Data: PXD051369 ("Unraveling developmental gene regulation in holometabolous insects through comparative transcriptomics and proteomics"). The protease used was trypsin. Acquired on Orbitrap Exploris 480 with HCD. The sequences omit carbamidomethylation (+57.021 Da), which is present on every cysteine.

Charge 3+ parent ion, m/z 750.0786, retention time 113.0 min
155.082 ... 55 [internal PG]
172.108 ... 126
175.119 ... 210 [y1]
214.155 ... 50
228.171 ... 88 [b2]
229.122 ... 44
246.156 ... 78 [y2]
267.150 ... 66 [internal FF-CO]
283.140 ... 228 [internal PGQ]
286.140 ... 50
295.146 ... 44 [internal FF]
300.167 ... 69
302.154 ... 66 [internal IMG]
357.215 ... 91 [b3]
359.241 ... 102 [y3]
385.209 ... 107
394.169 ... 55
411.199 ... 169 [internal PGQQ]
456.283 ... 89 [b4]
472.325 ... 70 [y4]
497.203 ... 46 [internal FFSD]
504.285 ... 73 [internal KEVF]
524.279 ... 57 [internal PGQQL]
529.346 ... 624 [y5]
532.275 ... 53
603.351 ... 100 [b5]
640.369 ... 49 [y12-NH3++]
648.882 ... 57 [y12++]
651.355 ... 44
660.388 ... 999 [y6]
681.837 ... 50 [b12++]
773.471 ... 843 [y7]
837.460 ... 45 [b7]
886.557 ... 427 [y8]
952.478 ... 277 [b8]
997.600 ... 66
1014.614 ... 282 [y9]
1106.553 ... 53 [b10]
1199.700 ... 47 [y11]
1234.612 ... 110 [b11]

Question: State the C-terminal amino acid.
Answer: The residue is arginine (R).

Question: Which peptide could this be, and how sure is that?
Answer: VKEVFFSDPGQQLIMGIIAR 99%

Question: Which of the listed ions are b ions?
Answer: b2, b3, b4, b5, b7, b8, b10, b11 and b12.

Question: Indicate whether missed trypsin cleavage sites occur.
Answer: 1 missed, following K2.

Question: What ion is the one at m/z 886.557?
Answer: The ion observed at m/z 886.557 is y8. It represents the last 8 residues (LIMGIIAR), charge 1+.

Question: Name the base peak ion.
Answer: The signal at m/z 660.388 corresponds to y6, namely the last 6 residues (MGIIAR), charge 1+.